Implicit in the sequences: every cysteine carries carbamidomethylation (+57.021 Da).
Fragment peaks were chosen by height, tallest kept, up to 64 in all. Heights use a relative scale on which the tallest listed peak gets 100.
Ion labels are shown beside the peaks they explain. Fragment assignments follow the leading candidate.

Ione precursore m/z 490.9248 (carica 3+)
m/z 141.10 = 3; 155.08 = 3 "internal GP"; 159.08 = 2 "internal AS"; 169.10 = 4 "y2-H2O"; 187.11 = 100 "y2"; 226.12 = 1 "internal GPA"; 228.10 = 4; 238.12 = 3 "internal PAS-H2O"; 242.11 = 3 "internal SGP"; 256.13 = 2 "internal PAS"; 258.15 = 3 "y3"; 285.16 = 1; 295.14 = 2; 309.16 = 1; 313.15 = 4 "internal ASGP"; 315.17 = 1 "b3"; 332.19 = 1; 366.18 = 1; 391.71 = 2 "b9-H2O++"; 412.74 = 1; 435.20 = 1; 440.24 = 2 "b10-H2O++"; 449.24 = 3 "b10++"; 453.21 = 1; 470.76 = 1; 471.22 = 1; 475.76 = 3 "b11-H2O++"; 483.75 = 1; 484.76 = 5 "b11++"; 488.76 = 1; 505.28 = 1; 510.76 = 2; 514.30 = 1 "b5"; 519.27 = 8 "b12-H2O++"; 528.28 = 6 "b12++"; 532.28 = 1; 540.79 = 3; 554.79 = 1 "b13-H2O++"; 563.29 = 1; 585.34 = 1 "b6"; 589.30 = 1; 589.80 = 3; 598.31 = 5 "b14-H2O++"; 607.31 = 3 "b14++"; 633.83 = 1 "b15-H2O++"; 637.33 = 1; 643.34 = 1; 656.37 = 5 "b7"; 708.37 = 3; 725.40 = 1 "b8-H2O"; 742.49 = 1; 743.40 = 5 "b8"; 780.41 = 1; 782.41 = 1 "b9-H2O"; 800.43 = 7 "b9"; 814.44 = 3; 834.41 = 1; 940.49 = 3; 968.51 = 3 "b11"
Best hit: KADKAAASGPASASAPA, probability 99%
Modified residues: none
Calculated monoisotopic mass: 1469.7474 Da
Intensity explained: 79%
Taxon: Mus musculus
Order not shown by the fragments: K1-D3, K4-A5, A13-S14, P16-A17

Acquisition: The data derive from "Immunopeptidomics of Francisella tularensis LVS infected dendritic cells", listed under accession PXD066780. Was there a digestion step? No, the peptides were measured without protease treatment. Instrument | Q Exactive.